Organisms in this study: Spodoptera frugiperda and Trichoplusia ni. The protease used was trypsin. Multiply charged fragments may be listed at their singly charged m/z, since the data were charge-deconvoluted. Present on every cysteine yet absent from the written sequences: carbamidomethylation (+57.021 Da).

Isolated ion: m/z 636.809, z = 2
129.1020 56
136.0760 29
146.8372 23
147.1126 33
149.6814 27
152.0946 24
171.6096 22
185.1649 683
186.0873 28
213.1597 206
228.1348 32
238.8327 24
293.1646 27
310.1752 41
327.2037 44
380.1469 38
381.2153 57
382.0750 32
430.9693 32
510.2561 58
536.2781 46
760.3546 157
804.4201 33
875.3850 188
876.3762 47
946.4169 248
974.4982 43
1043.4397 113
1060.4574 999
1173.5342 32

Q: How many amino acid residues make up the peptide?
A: 11 residues long.

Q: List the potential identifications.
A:
* VINADSYEAYK (confidence 99%)

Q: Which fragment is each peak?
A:
147.1126  y1
310.1752  y2
381.2153  y3
510.2561  y4
760.3546  y6
875.3850  y7
946.4169  y8
1060.4574  y9
1173.5342  y10
213.1597  b2
327.2037  b3
129.1020  y1-H2O
1043.4397  y9-NH3
185.1649  a2
186.0873  int(NA)
228.1348  int(IN)
380.1469  int(SYE)
136.0760  imm(Y)